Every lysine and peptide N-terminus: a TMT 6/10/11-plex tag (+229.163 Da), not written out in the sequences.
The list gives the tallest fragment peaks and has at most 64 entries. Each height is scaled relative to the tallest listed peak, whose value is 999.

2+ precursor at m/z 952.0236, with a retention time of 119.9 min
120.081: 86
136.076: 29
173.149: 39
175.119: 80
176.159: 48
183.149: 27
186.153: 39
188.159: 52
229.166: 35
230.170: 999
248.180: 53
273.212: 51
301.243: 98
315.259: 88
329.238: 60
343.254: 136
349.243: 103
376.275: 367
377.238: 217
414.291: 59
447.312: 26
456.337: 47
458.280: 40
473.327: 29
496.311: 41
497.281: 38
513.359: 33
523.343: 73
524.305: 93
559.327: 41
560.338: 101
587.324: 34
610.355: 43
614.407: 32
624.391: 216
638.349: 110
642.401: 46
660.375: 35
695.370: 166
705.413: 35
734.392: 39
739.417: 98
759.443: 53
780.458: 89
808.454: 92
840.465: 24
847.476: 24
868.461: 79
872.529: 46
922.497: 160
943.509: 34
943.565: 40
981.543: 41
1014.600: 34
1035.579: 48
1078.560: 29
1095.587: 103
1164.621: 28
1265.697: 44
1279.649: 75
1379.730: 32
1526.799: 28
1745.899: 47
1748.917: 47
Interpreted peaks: 376.275 y1, 523.343 y2, 624.391 y3, 739.417 y4, 868.461 y5, 981.543 y6, 1095.587 y7, 1265.697 y9, 1379.730 y10, 1526.799 y11, 377.238 b1, 524.305 b2, 638.349 b3, 695.370 b4, 808.454 b5, 922.497 b6, 1035.579 b7, 1164.621 b8, 1279.649 b9, 1078.560 y7-NH3, 349.243 a1, 496.311 a2, 610.355 a3, 780.458 a5, 943.509 parent-NH3^2, 120.081 immonium F, 230.170 cleaved tag
Suggested sequence: FFNGINIEDTFK
Estimated probability: 0.99
Next best: nothing close
Molecular formula: C84[13C]8H137N17[15N]2O24
Calculated mass: 1902.0293 Da
Precursor error: +1.8 ppm
Matched intensity: 66%
Cleavages seen: 11 of 11
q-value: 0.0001
From protein: Accessory gland protein Acp76A (Acp76A, Q9VVW1)
Stretches of unproven order: none

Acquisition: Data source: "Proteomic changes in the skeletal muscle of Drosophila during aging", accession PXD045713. This sample is of Drosophila melanogaster origin. Recorded for this sample: run type: fraction series; strain: w1118; material: thorax (skeletal muscle), male; mixed conditions: age 1 week and 8 weeks; fraction: 6. Digestion enzyme: trypsin. Acquisition details: instrument Orbitrap Fusion, fragmentation HCD.